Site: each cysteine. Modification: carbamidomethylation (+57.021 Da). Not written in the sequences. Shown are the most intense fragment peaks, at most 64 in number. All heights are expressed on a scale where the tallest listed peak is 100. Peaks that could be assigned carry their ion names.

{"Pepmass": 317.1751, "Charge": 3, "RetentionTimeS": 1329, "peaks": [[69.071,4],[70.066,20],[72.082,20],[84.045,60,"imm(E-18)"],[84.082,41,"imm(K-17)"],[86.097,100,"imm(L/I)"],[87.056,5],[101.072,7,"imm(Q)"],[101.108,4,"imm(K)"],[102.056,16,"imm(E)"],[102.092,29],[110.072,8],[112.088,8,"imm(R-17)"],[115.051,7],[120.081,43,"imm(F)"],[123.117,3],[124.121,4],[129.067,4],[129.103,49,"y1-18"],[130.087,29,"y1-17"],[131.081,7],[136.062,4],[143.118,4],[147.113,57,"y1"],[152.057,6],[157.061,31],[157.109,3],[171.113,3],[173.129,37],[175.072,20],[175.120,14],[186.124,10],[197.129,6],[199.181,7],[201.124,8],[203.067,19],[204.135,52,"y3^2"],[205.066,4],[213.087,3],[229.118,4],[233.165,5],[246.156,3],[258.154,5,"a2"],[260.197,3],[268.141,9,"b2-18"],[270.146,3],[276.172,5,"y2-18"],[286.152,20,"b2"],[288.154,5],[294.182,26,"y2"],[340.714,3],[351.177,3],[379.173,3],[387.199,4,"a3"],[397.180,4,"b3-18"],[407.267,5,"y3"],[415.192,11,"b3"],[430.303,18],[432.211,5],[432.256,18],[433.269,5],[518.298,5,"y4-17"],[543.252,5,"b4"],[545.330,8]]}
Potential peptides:
1. REEQLFK (0.90)
Mods: none
Elemental formula: C42H68N12O13
Share of listed intensity explained: 60%
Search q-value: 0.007

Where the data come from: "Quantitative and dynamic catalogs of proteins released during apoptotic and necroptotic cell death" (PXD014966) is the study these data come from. Organism of origin: Homo sapiens. Sample conditions: treatment: vehicle (DMSO); time: 7 h; method: label-free. For digestion, trypsin was used. Fragmentation type: HCD.